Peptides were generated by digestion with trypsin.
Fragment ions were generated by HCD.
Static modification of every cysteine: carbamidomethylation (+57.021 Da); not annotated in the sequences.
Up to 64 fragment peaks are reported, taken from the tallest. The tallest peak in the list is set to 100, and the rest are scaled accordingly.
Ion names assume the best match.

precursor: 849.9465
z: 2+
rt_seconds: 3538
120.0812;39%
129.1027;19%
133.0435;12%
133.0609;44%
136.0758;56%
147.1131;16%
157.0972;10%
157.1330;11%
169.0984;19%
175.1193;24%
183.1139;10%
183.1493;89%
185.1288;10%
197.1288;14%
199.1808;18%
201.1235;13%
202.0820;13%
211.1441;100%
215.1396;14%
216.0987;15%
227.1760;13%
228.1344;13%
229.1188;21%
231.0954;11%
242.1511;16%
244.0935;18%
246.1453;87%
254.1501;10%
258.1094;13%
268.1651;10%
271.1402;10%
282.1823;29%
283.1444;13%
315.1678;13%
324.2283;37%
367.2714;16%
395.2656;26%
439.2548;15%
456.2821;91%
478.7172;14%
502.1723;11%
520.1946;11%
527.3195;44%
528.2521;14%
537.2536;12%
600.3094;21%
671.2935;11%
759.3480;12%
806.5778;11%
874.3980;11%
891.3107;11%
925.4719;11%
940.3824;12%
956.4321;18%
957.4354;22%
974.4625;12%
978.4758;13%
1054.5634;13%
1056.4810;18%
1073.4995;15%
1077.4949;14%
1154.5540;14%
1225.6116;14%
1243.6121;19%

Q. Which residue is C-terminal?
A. Asparagine, N.

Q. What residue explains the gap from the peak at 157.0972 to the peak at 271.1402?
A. gap=114.0430; residue=asparagine (N); residue mass=114.0429

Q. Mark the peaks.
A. [(129.1027, "a2"), (133.0435, "C(cam) immonium"), (133.0609, "y1"), (157.0972, "b2"), (228.1344, "y2-H2O"), (229.1188, "y2-NH3"), (242.1511, "int GLA"), (246.1453, "y2"), (268.1651, "int VAP"), (271.1402, "b3"), (282.1823, "int API"), (315.1678, "int NTV"), (324.2283, "int PII"), (395.2656, "int APII"), (439.2548, "y4-NH3"), (456.2821, "y4"), (527.3195, "y5"), (759.3480, "b8"), (956.4321, "b10-H2O"), (1056.4810, "b11-NH3"), (1073.4995, "b11"), (1154.5540, "b12-H2O"), (1225.6116, "b13-H2O"), (1243.6121, "b13")]

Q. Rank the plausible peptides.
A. GVNSCGLANTVVAPIIN (prob. 99%)

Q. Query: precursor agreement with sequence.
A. Since the calculated m/z is 849.9458, the error works out to +0.8 ppm.

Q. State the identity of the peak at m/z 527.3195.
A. The peak at m/z 527.3195 belongs to y5, i.e. the last 5 residues (APIIN), charge 1+.

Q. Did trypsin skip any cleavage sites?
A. Zero.

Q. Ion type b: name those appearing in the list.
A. b2, b3, b8, b11 and b13.